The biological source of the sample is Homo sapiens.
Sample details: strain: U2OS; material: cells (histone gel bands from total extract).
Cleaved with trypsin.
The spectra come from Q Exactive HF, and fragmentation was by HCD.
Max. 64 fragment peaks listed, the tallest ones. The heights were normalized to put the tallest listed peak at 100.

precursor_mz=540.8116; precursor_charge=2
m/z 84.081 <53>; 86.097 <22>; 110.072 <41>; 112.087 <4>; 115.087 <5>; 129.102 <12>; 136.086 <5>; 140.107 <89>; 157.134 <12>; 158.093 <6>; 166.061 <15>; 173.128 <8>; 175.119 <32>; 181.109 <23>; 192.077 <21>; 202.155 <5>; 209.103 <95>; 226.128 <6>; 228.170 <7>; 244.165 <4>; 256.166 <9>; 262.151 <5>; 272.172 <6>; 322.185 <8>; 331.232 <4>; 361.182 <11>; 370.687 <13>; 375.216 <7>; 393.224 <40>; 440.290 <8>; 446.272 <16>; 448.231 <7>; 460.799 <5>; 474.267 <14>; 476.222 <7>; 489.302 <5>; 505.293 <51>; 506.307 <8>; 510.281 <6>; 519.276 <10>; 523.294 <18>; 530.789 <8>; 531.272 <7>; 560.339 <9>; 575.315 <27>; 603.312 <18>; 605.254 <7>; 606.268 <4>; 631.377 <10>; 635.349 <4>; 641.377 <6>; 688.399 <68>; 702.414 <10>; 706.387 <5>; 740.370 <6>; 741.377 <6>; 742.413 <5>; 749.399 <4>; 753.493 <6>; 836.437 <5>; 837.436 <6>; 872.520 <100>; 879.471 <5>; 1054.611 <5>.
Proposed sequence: AHK[+56.0262]LEAISR
ID confidence: 90%
Chemical formula: C47H81N15O14
Precursor mass error: -0.1 ppm
Bond coverage: 8 of 8
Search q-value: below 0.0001
Protein match: Cyclin-Y (CCNY, Q8ND76)
Organism: Homo sapiens
Residues whose order the peaks leave open: none
Identified fragments: 86.097 [imm L/I], 110.072 [imm H], 112.087 [imm R-NH3], 158.093 [y1-NH3], 175.119 [y1], 181.109 [a2], 209.103 [b2], 262.151 [y2], 322.185 [internal-HK[+56.0262]], 375.216 [b3-H2O], 393.224 [b3], 446.272 [y4], 505.293 [y8^2], 506.307 [b4], 575.315 [y5], 635.349 [b5], 688.399 [y6], 706.387 [b6], 872.520 [y7]